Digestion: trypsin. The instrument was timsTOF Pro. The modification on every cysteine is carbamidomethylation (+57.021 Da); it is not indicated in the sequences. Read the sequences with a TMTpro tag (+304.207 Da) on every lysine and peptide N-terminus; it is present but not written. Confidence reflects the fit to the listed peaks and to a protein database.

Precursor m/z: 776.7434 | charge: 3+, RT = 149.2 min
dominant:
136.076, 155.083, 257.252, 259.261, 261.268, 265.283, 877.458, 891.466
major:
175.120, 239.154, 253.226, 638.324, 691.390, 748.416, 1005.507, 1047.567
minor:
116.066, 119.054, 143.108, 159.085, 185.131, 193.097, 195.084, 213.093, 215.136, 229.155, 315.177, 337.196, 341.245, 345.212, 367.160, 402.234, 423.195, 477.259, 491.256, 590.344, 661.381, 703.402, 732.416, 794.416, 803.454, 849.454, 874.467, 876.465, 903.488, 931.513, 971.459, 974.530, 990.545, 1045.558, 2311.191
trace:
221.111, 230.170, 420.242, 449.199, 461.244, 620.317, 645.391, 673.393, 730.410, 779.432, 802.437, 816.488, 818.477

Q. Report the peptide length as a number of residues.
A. Its length is 19 residues.

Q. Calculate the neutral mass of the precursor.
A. That works out to 2327.208 Da: (m/z − 1.00728) × 3.

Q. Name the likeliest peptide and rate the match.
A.
1. DGLTGELGYLNPGVFTQSR	99%

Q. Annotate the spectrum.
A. Y immonium = 136.076, PG internal = 155.083, y1 = 175.120, b1 = 420.242, b2 = 477.259, y4 = 491.256, b3 = 590.344, y5-H2O = 620.317, y5 = 638.324, b4-H2O = 673.393, b4 = 691.390, b5-H2O = 730.410, b5 = 748.416, y7 = 794.416, b6 = 877.458, y8 = 891.466, b7 = 990.545, y9 = 1005.507, b8 = 1047.567